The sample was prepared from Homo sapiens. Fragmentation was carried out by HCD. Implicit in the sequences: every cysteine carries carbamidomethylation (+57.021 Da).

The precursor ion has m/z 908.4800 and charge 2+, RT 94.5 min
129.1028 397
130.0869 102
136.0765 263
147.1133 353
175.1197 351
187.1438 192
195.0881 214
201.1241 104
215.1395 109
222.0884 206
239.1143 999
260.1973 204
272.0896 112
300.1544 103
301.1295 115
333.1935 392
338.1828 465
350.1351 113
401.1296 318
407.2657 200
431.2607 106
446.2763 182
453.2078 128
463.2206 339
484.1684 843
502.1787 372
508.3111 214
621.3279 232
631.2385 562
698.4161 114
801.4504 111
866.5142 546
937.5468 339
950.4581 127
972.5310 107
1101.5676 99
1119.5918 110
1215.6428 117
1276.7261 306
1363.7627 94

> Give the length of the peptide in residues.
The peptide has 18 residues.

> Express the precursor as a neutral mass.
It comes to 1814.945 Da, via (m/z − 1.00728) × 2.

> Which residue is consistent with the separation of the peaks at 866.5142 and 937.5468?
A gap of 71.0326 fits alanine (A), residue mass 71.0371.

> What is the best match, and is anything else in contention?
1. THVDSPLEAPAGPLGQVK (99%)

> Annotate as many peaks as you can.
239.11 b2
866.51 y9
338.18 b3
129.10 y1-H2O
147.11 y1
937.55 y10
1276.73 y13
453.21 b4
950.46 b9
698.42 y7
431.26 y4
130.09 y1-NH3
1363.76 y14